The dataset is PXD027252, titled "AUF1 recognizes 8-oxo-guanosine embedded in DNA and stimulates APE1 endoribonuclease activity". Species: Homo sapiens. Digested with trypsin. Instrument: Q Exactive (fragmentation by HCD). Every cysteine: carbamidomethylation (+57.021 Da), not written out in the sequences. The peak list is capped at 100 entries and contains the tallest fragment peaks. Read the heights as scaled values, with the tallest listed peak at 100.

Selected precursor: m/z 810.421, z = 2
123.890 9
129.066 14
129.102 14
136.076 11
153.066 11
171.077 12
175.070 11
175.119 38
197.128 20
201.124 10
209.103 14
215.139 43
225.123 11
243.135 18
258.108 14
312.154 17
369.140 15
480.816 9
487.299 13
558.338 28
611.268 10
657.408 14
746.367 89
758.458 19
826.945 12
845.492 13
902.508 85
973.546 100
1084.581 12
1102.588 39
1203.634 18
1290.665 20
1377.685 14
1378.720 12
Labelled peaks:
175.119 y1 +R
487.299 y5
558.338 y6 +A
657.408 y7 +V
758.458 y8 +T
845.492 y9 +S
902.508 y10 +G
973.546 y11 +A
1102.588 y12 +E
1203.634 y13 +T
1290.665 y14 +S
1377.685 y15 +S
243.135 b2 +EL
1084.581 y12-H2O
225.123 b2-H2O
312.154 b3-H2O
215.139 a2
129.066 internal AG
175.070 internal SS
201.124 internal LS
258.108 internal EAG
Putative peptide: ELSSTEAGSTVAGAALR, probability 99%
Modified residues: none
Formula: C66H114N20O27
Cleavages seen: 12 of 16
Protein match: FK506-binding protein 15 (FKBP15, Q5T1M5)
Protein's organism: Homo sapiens
Precursor neutral mass: 1618.827 Da